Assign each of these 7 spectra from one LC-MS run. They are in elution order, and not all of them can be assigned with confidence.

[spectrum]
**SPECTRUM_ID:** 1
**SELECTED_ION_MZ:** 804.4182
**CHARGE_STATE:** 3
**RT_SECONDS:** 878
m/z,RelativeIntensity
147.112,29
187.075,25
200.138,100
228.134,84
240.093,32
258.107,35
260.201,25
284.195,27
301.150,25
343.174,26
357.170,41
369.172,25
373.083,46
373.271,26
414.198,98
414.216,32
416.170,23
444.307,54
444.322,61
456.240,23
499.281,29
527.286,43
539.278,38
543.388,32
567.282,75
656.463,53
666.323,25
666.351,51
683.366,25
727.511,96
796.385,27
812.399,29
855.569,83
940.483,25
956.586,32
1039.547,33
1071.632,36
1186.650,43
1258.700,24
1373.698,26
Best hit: [Carbamidomethyl]-GLGEIGVEQVDADDTQALVALIK
Confidence: 45%
Next best: GLGE[Carbamidomethyl]IGVEQVDADDTQALVALIK - 15%; anything else - 40%
Positional isomers that this scan does not fully resolve.
Ions assigned, assuming the first: y1 = 147.11 | a2 = 200.14 | b2 = 228.13 | internal-EQ = 258.11 | y2 = 260.20 | internal-ALV = 284.20 | internal-TQA = 301.15 | b4 = 414.20 | y4 = 444.32 | b5 = 527.29 | y5 = 543.39 | y6 = 656.46 | b7 = 683.37 | y7 = 727.51 | b8 = 812.40 | y8 = 855.57 | b9 = 940.48 | b10 = 1039.55 | y10 = 1071.63 | y11 = 1186.65

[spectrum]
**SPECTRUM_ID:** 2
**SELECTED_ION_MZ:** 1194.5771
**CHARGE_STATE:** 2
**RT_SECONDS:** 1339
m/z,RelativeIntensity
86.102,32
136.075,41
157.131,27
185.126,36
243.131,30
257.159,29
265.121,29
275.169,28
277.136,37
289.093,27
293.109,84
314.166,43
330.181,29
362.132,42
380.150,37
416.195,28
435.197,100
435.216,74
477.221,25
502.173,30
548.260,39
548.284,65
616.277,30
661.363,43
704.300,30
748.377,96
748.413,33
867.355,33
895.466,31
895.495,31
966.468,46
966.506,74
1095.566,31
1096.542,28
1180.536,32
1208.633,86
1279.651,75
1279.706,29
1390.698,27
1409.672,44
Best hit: AIYESVSDLEALEAFSLLC[Carbamidomethyl]QK selected as M+2
Confidence: 90%
Mods: carbamidomethylation on C19
Molecular formula: C106H168N24O36S
Cleavages seen: 11 of 20
Protein: Tryptophan synthase beta chain (trpB, A0AAE7ATV5)
Ions assigned: imm(Y) = 136.08 | a2 = 157.13 | b2 = 185.13 | internal-LE = 243.13 | y2-H2O = 257.16 | y2 = 275.17 | internal-C[Carbamidomethyl]Q = 289.09 | internal-YE = 293.11 | b3-H2O = 330.18 | y3 = 435.20 | y4 = 548.28 | y5 = 661.36 | y6 = 748.41 | y7 = 895.47 | y8 = 966.51 | y9 = 1095.57 | y10 = 1208.63 | y11 = 1279.65 | y12-H2O = 1390.70

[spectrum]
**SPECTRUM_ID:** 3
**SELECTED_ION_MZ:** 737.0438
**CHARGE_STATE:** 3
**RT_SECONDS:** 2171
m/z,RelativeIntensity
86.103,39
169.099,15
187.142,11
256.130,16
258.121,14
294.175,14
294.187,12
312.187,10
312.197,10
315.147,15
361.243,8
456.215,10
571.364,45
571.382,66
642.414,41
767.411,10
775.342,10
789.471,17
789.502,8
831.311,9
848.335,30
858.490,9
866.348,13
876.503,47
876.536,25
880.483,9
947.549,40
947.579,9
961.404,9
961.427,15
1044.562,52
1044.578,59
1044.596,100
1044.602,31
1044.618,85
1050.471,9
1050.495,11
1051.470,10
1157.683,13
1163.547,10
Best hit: WAGMMSTTLALPASFAPLTLK selected as M+2
Confidence: 90%
Mods: none
Molecular formula: C102H163N23O27S2
Cleavages seen: 11 of 20
Ions assigned: b2 = 258.12 | b3 = 315.15 | y3 = 361.24 | y5 = 571.38 | y6 = 642.41 | y7 = 789.47 | b8-H2O = 848.34 | y8-H2O = 858.49 | b8 = 866.35 | y8 = 876.50 | y9 = 947.55 | b9-H2O = 961.43 | y10 = 1044.60 | b10 = 1050.47 | b10 iso1 = 1051.47 | y11 = 1157.68 | b11 = 1163.55

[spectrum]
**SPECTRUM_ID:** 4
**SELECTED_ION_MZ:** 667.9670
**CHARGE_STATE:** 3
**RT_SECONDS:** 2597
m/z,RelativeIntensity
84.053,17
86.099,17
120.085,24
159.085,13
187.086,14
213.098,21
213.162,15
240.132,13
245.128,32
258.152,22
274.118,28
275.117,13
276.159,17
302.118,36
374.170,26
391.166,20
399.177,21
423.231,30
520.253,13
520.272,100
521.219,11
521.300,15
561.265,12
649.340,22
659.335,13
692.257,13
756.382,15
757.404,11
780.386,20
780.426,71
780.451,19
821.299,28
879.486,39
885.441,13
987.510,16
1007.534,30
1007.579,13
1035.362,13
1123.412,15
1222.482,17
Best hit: unknown

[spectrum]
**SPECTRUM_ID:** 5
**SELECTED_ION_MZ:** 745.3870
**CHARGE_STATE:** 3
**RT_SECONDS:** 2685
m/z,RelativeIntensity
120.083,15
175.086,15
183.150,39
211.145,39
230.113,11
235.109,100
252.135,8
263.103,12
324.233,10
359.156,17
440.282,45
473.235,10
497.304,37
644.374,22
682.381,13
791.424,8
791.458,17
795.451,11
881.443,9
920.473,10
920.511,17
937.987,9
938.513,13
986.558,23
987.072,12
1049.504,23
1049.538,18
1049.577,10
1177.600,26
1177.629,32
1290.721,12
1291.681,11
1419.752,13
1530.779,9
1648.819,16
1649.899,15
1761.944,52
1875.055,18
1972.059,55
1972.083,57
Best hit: AAILSEETEIQEKDLFLER
Confidence: 75%
Next best: anything else - 25%
Ions assigned: imm(F) = 120.08 | y14-NH3 2+ = 881.44 | y7 = 920.51 | y8 = 1049.58 | y9 = 1177.63 | y10 = 1290.72 | y11 = 1419.75

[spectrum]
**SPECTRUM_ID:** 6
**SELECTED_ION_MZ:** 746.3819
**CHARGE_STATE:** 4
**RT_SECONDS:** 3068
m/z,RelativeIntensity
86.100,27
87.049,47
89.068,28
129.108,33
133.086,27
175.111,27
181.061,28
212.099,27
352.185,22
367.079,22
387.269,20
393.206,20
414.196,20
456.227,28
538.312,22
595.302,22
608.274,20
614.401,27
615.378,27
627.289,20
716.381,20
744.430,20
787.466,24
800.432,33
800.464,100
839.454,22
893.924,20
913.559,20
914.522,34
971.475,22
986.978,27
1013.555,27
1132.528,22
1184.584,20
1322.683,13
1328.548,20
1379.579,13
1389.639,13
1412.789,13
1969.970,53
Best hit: SPLDNKPFEEYLHSQIAVIGEN[Deamidated]ILVR
Confidence: 25%
Next best: SPLDN[Deamidated]KPFEEYLHSQIAVIGENILVR - 10%; SPLDNKPFEEYLHSQ[Deamidated]IAVIGENILVR - 5%; anything else - 60%
Positional isomers that this scan does not fully resolve.
Ions assigned, assuming the first: y3 = 387.27 | y5 = 615.38 | y8 = 914.52 | b21 2+ = 1184.58 | y13 = 1412.79 | b17 = 1969.97

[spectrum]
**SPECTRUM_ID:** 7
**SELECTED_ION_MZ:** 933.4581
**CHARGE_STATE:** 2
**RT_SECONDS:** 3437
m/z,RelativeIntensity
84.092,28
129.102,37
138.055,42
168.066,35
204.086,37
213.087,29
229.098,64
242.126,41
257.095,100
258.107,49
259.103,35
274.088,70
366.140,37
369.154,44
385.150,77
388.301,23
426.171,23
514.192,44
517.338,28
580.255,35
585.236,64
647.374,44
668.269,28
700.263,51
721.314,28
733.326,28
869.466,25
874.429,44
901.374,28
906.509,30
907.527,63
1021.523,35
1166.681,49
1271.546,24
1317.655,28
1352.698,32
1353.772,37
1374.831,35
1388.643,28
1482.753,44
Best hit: C[Pyro-carbamidomethyl]LQEADFIFIEELKK
Confidence: 40%
Next best: anything else - 60%
Ions assigned: y1-H2O = 129.10 | a2 = 229.10 | b2 = 257.10 | b3 = 385.15 | b4 = 514.19 | y4 = 517.34 | b5 = 585.24 | b6 = 700.26 | y9 = 1166.68

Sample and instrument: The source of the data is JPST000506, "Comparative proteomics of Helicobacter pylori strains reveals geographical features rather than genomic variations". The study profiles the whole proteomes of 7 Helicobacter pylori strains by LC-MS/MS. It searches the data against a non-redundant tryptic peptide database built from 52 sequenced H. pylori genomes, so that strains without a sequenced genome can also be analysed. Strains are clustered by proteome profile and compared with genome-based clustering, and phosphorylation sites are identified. Sample details: organism: Helicobacter pylori. The enzyme used for digestion was trypsin.